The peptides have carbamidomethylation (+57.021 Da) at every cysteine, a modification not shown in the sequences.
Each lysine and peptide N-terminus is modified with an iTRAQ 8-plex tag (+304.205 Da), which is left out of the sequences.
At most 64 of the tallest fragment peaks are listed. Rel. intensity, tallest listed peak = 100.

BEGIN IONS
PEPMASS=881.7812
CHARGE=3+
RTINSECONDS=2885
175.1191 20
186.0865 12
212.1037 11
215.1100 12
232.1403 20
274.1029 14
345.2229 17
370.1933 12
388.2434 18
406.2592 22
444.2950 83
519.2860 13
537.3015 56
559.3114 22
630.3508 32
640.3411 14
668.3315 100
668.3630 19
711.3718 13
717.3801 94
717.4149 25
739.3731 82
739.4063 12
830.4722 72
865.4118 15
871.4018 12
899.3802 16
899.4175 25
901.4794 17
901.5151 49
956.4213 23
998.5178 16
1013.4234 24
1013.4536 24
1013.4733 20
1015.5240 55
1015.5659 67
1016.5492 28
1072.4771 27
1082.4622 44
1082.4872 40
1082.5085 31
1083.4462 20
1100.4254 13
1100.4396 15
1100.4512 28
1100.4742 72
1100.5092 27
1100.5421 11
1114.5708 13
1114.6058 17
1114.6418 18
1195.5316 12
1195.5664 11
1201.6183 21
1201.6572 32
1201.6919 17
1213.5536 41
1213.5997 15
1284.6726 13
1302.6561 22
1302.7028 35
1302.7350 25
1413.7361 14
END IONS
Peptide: TMMACGGSIQTSVNALSADVLGR (99%)
Modifications: only the fixed ones
Calculated monoisotopic mass: 2642.3133 Da
Precursor error: +3.2 ppm
Explained intensity: 64%
Protein: T-complex protein 1 subunit eta (CCT7, A0ABI7X8I1)
Location: 322-344
Species: Felis catus
Measured neutral mass: 2642.322 Da
Assigned peaks: 668.3315 (b3), 717.3801 (y7), 444.2950 (y4), 739.3731 (b4), 1100.4742 (b8), 830.4722 (y8), 1015.5659 (y10), 537.3015 (b2), 901.5151 (y9), 1082.4622 (b8-H2O), 1213.5536 (b9), 1302.7028 (y13), 630.3508 (y6), 1201.6572 (y12), 899.4175 (b5), 1013.4536 (b7), 956.4213 (b6), 406.2592 (b1), 559.3114 (y5), 175.1191 (y1), 232.1403 (y2), 345.2229 (y3), 1114.6058 (y11), 998.5178 (y10-NH3), 1413.7361 (y14-NH3), 640.3411 (a3), 274.1029 (int(SAD)), 1284.6726 (y13-H2O), 519.2860 (b2-H2O), 186.0865 (int(NA)), 215.1100 (y2-NH3), 1195.5664 (b9-H2O)

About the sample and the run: Sample source (organism): Felis catus. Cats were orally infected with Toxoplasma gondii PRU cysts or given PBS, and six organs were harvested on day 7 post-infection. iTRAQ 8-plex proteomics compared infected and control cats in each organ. Conditions of this sample: time: 7 days post-infection. Digestion protease: trypsin. Instrument of acquisition: TripleTOF 5600.